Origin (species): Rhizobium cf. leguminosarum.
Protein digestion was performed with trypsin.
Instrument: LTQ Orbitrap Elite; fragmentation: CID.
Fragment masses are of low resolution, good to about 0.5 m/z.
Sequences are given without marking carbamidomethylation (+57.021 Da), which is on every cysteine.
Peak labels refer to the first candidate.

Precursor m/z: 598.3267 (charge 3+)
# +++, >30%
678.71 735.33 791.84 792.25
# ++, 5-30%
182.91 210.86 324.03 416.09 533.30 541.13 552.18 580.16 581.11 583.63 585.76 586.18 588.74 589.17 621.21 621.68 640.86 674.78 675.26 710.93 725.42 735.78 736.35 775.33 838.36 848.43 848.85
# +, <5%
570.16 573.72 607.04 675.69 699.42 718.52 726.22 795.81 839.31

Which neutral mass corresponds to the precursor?
It comes to 1791.958 Da, via (m/z − 1.00728) × 3.

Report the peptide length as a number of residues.
17 residues long.

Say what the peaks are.
y4	416.09
y8	838.36
y11^2	585.76
y12^2	621.21
y13^2	678.71
y14^2	735.33
y15^2	791.84
y16^2	848.43
b2	210.86
b3	324.03
b5	552.18
a2	182.91

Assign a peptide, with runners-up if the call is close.
#1 PILLDAFNAGDHIGALR (high, 99%)

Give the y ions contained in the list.
y4, y8, y11, y12, y13, y14, y15 and y16.